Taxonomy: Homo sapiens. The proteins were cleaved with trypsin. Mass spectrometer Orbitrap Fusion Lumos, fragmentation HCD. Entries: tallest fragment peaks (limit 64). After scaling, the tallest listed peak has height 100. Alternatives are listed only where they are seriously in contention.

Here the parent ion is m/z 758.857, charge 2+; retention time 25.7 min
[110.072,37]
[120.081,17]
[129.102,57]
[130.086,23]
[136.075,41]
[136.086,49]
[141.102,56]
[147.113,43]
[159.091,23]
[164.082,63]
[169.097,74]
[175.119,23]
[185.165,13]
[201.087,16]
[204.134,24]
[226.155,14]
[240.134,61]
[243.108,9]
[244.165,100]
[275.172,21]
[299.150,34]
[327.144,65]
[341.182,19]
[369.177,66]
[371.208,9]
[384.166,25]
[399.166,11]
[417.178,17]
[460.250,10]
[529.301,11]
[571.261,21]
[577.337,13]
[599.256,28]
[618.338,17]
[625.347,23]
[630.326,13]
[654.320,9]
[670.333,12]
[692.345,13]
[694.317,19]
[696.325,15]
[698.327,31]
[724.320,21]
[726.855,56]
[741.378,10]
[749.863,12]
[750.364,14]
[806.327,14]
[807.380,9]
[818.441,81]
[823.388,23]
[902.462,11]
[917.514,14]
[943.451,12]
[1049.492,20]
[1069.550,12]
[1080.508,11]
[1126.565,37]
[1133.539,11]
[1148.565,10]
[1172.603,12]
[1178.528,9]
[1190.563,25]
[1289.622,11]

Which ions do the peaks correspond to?
147.11	y1
204.13	y2
275.17	y3
460.25	y5
694.32	y7
1133.54	y11
1190.56	y12
164.08	b1
327.14	b2
384.17	b3
724.32	b6
823.39	b7
129.10	y1-H2O
130.09	y1-NH3
1126.57	y12-CH4SO
1289.62	y13-CH4SO
136.09	a1
299.15	a2
696.33	a6
726.86	parent-CH4SO^2
243.11	int. NAG
110.07	imm(H)
136.08	imm(Y)
159.09	imm(W)

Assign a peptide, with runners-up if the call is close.
[+26.0157]-HYGPGWVSM[+15.9949]ANAGK
Estimated confidence: 85%

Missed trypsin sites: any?
No missed sites.

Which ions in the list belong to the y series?
y1, y2, y3, y5, y7, y11 and y12.